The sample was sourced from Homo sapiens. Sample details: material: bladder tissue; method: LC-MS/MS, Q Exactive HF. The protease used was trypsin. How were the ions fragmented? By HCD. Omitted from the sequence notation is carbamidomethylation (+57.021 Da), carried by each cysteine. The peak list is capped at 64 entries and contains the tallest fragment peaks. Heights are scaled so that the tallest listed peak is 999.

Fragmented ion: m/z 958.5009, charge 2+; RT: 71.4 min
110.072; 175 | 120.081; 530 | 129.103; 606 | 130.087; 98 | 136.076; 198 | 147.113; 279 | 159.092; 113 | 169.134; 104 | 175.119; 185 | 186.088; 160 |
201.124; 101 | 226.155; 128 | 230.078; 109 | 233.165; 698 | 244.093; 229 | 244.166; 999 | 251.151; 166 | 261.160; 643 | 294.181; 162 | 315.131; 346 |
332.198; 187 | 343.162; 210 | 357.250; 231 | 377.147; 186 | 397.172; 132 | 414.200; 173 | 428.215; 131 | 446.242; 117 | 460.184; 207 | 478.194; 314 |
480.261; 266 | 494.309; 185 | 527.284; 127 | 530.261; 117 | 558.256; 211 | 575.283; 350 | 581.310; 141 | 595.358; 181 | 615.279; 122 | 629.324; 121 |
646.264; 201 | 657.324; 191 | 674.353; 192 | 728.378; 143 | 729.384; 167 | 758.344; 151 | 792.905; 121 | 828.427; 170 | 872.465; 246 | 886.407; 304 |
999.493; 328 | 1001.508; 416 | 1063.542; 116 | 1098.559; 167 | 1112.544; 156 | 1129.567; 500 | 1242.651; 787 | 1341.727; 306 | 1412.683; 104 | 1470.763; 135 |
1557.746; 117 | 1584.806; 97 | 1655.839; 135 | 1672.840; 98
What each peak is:
110.07,imm(H)
120.08,imm(F)
129.10,y1-H2O
130.09,y1-NH3
136.08,imm(Y)
147.11,y1
186.09,int(AN)
226.16,y2-H2O
233.17,a2
244.09,int(NE)
244.17,y2
251.15,int(HL)
261.16,b2
315.13,int(ANE)
332.20,b3
343.16,int(NEV)
357.25,y3
414.20,int(ANEV)
428.22,int(LANE)
446.24,b4
494.31,y4
558.26,b5-NH3
575.28,b5
595.36,y5
657.32,b6-NH3
674.35,b6
792.91,y13^2
828.43,y14^2
872.47,y7
1001.51,y8
1112.54,y9-NH3
1129.57,y9
1242.65,y10
1341.73,y11
1470.76,y12
1584.81,y13
1655.84,y14
1672.84,b14
Match: FLANEVLQENYTHLPK
How sure: 0.99
Calculated monoisotopic mass: 1914.9840 Da
Precursor mass error: +1.7 ppm
Matched intensity: 71%
Bond coverage: 13 of 15
Protein: Wee1-like protein kinase (WEE1, P30291)
Taxon: Homo sapiens
Neutral mass: 1914.987 Da